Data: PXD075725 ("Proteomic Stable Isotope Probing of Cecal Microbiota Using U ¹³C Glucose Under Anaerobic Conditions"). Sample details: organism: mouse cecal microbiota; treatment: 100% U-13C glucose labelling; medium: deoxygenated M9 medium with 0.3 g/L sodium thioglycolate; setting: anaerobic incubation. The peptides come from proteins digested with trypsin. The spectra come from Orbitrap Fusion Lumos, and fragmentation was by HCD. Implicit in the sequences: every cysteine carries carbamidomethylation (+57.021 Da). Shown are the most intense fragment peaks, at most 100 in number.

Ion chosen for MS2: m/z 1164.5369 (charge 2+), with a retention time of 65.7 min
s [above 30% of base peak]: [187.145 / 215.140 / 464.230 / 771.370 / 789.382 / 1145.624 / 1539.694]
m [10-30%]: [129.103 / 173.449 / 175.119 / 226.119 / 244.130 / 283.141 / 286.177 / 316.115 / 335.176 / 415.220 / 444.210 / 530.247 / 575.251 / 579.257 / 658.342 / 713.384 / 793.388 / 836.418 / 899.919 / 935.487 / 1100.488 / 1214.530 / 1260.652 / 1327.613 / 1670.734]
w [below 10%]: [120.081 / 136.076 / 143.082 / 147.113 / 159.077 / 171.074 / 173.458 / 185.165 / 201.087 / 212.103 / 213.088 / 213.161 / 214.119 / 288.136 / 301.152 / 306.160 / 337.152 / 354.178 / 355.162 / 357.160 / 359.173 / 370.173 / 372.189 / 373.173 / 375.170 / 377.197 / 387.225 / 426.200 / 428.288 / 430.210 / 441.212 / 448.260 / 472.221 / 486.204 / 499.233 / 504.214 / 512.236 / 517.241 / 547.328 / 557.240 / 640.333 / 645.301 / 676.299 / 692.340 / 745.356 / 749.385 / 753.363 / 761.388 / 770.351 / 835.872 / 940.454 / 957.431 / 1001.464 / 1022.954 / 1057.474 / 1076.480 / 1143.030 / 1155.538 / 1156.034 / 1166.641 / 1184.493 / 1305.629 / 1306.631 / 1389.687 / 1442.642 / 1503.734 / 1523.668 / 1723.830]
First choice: TIAEDKMPDLNCFTLDSAMR 99%
Theoretical neutral mass: 2327.0596 Da; Backbone bonds with an ion: 18 of 19; Precursor neutral mass: 2327.059 Da
Fragment assignments:
- y13, 1539.694
- b7, 789.382
- y4, 464.230
- a2, 187.145
- b7-H2O, 771.370
- b2, 215.140
- int. DK, 244.130
- b6, 658.342
- b5, 530.247
- b3, 286.177
- int. AED, 316.115
- y11, 1327.613
- b4, 415.220
- y14, 1670.734
- int. AEDK, 444.210
- y10, 1214.530
- y15²⁺, 899.919
- y1, 175.119
- y5, 579.257
- y7, 793.388
- y9, 1100.488
- int. EDK, 373.173
- prec-NH3²⁺, 1156.034
- int. AE, 201.087
- y18²⁺, 1057.474
- y8, 940.454
- y16²⁺, 957.431
- y13²⁺, 770.351
- y6, 692.340
- int. DKM, 375.170
- int. EDK-H2O, 355.162
- a7, 761.388
- b9, 1001.464
- y14²⁺, 835.872
- int. EDKM, 504.214
- y12, 1442.642
- b5-H2O, 512.236
- b6-H2O, 640.333
- imm F, 120.081
- y2, 306.160
- a4, 387.225
- y3, 377.197
- int. PD, 213.088
- int. DKMP, 472.221
- prec-H2O²⁺, 1155.538
- int. SA, 159.077